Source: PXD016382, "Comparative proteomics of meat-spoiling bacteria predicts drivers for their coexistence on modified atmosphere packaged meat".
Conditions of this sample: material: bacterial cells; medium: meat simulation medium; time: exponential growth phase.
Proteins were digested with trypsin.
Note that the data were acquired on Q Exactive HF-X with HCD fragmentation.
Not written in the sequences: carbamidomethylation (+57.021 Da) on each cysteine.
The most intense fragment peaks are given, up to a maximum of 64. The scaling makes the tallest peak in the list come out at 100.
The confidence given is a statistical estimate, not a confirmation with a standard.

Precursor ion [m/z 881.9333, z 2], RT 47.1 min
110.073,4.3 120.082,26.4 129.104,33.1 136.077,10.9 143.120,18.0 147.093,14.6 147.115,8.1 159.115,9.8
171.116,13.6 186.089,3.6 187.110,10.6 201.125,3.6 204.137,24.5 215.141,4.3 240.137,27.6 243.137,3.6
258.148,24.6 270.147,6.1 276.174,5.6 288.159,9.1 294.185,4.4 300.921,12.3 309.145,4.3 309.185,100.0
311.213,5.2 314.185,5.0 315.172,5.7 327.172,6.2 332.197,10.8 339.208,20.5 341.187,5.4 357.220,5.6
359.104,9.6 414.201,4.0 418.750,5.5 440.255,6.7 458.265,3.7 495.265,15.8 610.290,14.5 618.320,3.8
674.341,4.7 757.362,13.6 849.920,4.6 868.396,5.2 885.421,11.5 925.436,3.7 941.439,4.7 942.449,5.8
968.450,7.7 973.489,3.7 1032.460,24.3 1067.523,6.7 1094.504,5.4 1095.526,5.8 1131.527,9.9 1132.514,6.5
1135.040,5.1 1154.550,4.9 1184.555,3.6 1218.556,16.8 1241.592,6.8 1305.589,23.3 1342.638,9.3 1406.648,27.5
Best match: GISVTSSVM(ox)QFDYQGK, probability 0.99
PTMs: oxidation on M9
Calculated mass: 1761.8244 Da
Precursor error: +15.7 ppm
Intensity explained: 63%
Backbone bonds with an ion: 14 of 15
Protein: Peptide chain release factor 3 (prfC, A0AAW9K0V8)
Protein's organism: Carnobacterium maltaromaticum
Neutral mass: 1761.852 Da
Assignments:
- 147.115: y_1
- 204.137: y_2
- 332.197: y_3
- 495.265: y_4
- 610.290: y_5
- 757.362: y_6
- 885.421: y_7
- 1032.460: y_8
- 1131.527: y_9
- 1218.556: y_10
- 1305.589: y_11
- 1406.648: y_12
- 171.116: b_2
- 258.148: b_3
- 357.220: b_4
- 458.265: b_5
- 129.104: y_1-H2O
- 187.110: y_2-NH3
- 314.185: y_3-H2O
- 315.172: y_3-NH3
- 868.396: y_7-NH3
- 1067.523: y_9-CH4SO
- 1241.592: y_11-CH4SO
- 1342.638: y_12-CH4SO
- 240.137: b_3-H2O
- 339.208: b_4-H2O
- 440.255: b_5-H2O
- 143.120: a_2
- 186.089: internal-QG
- 201.125: internal-IS
- 270.147: internal-SVT-H2O
- 288.159: internal-SVT
- 120.082: F immonium
- 136.077: Y immonium